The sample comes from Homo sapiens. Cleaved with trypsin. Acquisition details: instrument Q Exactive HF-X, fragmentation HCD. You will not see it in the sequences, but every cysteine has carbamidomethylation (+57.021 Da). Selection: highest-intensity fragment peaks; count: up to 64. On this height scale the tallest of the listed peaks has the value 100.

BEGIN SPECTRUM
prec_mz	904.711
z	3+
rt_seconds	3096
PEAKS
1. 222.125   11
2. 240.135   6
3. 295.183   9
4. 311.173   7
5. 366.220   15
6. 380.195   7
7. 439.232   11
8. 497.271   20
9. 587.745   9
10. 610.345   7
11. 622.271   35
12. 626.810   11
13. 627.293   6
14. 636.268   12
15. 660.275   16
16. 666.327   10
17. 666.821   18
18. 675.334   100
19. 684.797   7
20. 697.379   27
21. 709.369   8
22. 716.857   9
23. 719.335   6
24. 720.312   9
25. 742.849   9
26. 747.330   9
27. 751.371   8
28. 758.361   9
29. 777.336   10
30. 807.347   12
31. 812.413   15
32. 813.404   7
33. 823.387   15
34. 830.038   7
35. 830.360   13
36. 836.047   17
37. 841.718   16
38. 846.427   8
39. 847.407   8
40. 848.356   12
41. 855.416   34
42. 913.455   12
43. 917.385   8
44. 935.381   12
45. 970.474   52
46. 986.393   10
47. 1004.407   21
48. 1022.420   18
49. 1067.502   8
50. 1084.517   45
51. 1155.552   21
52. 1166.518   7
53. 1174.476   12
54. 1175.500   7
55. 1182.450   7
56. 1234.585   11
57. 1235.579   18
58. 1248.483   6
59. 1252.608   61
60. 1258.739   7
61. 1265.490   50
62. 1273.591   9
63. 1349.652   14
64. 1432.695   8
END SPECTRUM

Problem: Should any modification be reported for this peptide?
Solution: Yes. Mods: phosphorylation on T12 and a heavy SILAC label on R25.

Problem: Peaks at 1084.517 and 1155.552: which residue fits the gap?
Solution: A residue mass of 71.037, that of alanine (A), matches the observed gap of 71.035.

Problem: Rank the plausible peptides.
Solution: SGTNHYSTSSCT(ph)PPANGTDSIMANR(+6) (confident, 98%)

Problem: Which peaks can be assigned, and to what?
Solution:
295.183 y2
366.220 y3
610.345 y5
697.379 y6
913.455 y8
970.474 y9
1084.517 y10
1155.552 y11
1252.608 y12
626.810 y12++
1349.652 y13
675.334 y13++
660.275 b6
848.356 b8
935.381 b9
1022.420 b10
1182.450 b11
1235.579 y12-NH3
666.327 y13-H2O++
666.821 y13-NH3++
1432.695 y14-H3PO4
716.857 y14-H3PO4++
917.385 b9-H2O
1004.407 b10-H2O
1265.490 b12-H3PO4
380.195 int. PPAN